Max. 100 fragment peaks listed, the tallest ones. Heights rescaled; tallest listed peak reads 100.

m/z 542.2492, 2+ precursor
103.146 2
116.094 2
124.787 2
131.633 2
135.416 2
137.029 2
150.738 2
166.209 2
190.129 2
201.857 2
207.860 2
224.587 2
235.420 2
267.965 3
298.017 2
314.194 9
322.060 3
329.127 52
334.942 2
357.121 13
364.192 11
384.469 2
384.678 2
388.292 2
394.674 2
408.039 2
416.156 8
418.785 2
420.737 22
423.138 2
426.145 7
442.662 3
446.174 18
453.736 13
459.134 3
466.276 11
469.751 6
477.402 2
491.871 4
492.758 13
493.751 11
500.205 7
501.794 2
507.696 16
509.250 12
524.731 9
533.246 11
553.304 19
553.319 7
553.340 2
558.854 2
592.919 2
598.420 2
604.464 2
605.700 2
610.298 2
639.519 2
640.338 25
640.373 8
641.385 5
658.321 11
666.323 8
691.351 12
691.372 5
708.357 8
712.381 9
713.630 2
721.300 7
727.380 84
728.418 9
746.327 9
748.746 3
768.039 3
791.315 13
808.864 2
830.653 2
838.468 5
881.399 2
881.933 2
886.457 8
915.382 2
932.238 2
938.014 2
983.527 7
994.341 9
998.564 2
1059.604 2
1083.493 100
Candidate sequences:
* Y[+79.9663]ISSSYKR (99%)
Theoretical neutral mass: 1082.4798 Da
Matched intensity: 51%
Cleavages seen: 5 of 7
Protein match: ATP-dependent RNA helicase DDX54 (DDX54, Q8TDD1)
Residues: 758-765
Organism: Homo sapiens
Neutral mass: 1082.484 Da
Marked peaks: 1083.493 is precursor, 727.380 is y6, 329.127 is a2, 640.338 is y5, 420.737 is y7 2+, 553.304 is y4, 357.121 is b2, 533.246 is precursor-H2O 2+, 364.192 is y6 2+, 466.276 is y3, 416.156 is a3, 426.145 is b3-H2O

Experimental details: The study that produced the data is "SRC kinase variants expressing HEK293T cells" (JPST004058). Sample: Homo sapiens. Sample conditions: strain: HEK293T; material: cell lysate; extract: TiO2 phosphopeptide enrichment. Proteolytic enzyme: trypsin.